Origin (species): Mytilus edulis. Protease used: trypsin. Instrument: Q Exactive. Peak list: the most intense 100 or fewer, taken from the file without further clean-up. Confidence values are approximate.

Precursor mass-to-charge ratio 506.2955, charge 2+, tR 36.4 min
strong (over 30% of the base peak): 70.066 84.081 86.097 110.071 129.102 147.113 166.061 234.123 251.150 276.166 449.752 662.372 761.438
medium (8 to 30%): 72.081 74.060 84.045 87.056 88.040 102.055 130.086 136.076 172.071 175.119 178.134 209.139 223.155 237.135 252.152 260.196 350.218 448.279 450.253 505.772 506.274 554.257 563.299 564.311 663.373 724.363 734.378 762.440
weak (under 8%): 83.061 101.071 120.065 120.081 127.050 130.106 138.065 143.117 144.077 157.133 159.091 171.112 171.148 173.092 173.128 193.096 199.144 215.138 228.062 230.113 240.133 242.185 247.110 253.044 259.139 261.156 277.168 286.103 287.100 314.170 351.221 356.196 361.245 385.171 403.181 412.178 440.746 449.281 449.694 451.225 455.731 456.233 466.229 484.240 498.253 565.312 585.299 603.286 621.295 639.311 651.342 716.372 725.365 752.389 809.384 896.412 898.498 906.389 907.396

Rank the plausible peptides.
#1 LHVVDSTIK (0.99)

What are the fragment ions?
imm. V 72.081, imm. T 74.060, imm. K-NH3 84.081, imm. L/I 86.097, imm. D 88.040, imm. H 110.071, y1-H2O 129.102, y1-NH3 130.086, y1-H2O isotope 130.106, y1 147.113, int. VV-CO 171.148, int. VV 199.144, int. HV-CO 209.139, int. TI 215.138, a2 223.155, int. HV 237.135, y2-H2O 242.185, b2 251.150, b2 isotope 252.152, y2 260.196, int. VVD 314.170, b3 350.218, b3 isotope 351.221, y3 361.245, int. VDST 403.181, y8-H2O^2 440.746, y4 448.279, y4 isotope 449.281, y8^2 449.752, y8^2 isotope 450.253, y5 563.299, b5 564.311, b5 isotope 565.312, b6 651.342, y6 662.372, y6 isotope 663.373, b7-H2O 734.378, b7 752.389, y7 761.438, y7 isotope 762.440, y8 898.498

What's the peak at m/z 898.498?
It is y8 at m/z 898.498: the last 8 residues (HVVDSTIK), charge 1+.

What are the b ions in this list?
b2, b3, b5, b6 and b7.

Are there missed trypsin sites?
There are none.